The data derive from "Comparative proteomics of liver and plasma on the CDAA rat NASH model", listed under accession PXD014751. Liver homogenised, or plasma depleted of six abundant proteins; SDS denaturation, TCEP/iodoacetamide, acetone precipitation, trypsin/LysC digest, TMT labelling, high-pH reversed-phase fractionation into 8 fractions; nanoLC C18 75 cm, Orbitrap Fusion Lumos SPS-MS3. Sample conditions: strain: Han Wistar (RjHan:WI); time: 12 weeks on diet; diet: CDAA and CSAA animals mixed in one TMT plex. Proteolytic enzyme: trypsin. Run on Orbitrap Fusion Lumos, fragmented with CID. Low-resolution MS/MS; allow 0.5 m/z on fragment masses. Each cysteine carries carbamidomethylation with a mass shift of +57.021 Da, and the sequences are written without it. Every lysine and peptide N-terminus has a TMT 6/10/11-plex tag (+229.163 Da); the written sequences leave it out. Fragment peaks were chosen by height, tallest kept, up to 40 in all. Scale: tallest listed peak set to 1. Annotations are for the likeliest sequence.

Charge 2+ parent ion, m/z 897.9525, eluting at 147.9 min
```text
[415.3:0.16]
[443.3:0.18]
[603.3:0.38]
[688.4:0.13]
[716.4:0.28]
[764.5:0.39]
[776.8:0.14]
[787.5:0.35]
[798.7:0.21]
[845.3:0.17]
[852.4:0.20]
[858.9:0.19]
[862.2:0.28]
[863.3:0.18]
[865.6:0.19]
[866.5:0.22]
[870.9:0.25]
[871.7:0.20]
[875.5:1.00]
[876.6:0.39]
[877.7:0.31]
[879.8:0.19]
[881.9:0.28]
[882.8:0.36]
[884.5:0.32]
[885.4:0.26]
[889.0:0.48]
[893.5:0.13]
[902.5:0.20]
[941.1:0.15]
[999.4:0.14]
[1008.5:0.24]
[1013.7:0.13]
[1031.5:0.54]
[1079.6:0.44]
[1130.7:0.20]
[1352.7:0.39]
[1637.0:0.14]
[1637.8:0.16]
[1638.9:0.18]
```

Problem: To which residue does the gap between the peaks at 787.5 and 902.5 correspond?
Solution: Between the peaks lies a gap of 115.0, matching aspartate (D), for which the residue mass is 115.0.

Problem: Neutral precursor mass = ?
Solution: Neutral mass = 2 × (m/z − 1.00728) = 1793.890 Da.

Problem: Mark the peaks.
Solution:
764.5  y7
893.5  y8 +E
1008.5  y9 +D
1079.6  y10 +A
1352.7  y12 +CI
443.3  b3 +GGV
603.3  b4 +C
716.4  b5 +I
787.5  b6 +A
902.5  b7 +D
1031.5  b8 +E
1130.7  b9 +V
884.5  b7-H2O
415.3  a3
688.4  a5
889.0  parent-H2O(2+)

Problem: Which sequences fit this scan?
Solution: GGVCIADEVQTGFGR
Reliability: near certain
Competing matches: none in contention

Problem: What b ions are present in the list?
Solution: b3, b4, b5, b6, b7, b8 and b9.

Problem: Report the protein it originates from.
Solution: Alanine--glyoxylate aminotransferase 2, mitochondrial (Agxt2, Q64565), residues 312 to 326.

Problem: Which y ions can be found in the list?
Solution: y7, y8, y9, y10 and y12.

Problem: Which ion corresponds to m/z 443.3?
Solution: The ion at m/z 443.3 is b3, corresponding to the first 3 residues (GGV), charge 1+.